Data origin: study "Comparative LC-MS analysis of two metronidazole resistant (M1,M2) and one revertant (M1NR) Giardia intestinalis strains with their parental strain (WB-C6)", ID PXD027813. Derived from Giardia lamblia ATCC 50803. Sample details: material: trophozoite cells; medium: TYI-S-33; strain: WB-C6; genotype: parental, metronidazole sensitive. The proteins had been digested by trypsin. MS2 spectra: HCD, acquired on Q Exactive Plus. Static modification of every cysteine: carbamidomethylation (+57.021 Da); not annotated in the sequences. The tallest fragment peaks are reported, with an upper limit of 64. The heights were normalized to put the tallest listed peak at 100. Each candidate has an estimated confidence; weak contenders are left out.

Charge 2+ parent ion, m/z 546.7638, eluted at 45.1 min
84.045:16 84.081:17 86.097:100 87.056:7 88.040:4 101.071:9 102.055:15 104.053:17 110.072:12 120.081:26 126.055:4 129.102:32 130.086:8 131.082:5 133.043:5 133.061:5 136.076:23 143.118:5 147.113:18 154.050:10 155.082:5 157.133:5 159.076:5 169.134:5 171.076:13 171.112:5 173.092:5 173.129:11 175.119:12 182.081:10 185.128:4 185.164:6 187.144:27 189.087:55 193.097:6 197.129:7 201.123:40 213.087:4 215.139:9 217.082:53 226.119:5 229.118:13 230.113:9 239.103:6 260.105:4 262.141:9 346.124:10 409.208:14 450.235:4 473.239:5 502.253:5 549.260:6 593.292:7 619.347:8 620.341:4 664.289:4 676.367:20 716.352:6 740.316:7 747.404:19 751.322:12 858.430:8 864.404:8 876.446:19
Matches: {"SEEAGPLFDK": "very high, 99%"}
PTMs: none | Chemical formula: C48H73N11O18 | Monoisotopic mass: 1091.5135 Da | Error: -0.4 ppm | Intensity explained: 55% | Bonds covered: 7 of 9 | Order taken from the database: S1-E2, P6-L7
Explained peaks: immonium L/I 86.097, a2 189.087, b2 217.082, y1-18 129.102, immonium F 120.081, y6 676.367, y7 747.404, y8 876.446, y1 147.113, immonium K-17 84.081, immonium E-18 84.045, immonium E 102.055, y3 409.208, b3 346.124, y2 262.141, y5 619.347, y1-17 130.086, y8-18 858.430, internal-PLFD 473.239, internal-GP 155.082, internal-AGP 226.119, immonium D 88.040